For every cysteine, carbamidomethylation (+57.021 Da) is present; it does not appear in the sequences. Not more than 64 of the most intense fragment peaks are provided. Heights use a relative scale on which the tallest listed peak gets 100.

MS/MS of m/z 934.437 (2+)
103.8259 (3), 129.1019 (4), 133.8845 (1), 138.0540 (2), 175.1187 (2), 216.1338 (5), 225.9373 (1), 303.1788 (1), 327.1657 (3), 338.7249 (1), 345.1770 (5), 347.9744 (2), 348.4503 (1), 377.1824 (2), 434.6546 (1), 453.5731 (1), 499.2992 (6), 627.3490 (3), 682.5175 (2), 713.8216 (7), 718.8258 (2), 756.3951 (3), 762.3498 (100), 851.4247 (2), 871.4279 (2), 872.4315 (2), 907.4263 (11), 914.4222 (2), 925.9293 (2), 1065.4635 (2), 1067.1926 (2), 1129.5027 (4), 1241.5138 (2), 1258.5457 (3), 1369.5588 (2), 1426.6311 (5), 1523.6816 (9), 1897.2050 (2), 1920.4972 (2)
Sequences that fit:
* SKEPPAEEEDEQPVQR	secure, 99%
Theoretical neutral mass: 1866.8595 Da
Matched intensity: 78%
Backbone bonds with an ion: 11 of 15
Measured neutral mass: 1866.859 Da
Order not fixed by the main ion series: S1-K2, P5-A6, P13-V14
Ions assigned: y(1) (175.1187) | b(2) (216.1338) | y(2) (303.1788) | b(3)-H2O (327.1657) | b(3) (345.1770) | y(4) (499.2992) | y(5) (627.3490) | y(12)²⁺ (713.8216) | y(6) (756.3951) | y(13)²⁺ (762.3498) | y(7) (871.4279) | y(7) iso1 (872.4315) | parent-NH3²⁺ (925.9293) | y(9) (1129.5027) | b(11) (1241.5138) | y(10) (1258.5457) | b(12) (1369.5588) | y(12) (1426.6311) | y(13) (1523.6816)

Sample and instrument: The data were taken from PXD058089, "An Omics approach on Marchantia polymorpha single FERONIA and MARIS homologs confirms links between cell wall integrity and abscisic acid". The sample was prepared from Marchantia polymorpha. The sample: run type: fraction series; material: thallus with rhizoids; pooled conditions: Tak-1, Tak-2, Mpfer-1, Mpmri-1; extract: strong cation exchange fractionation; fraction: SCX fraction 5. The proteins had been digested by trypsin. The spectra come from Q Exactive Plus, and fragmentation was by HCD.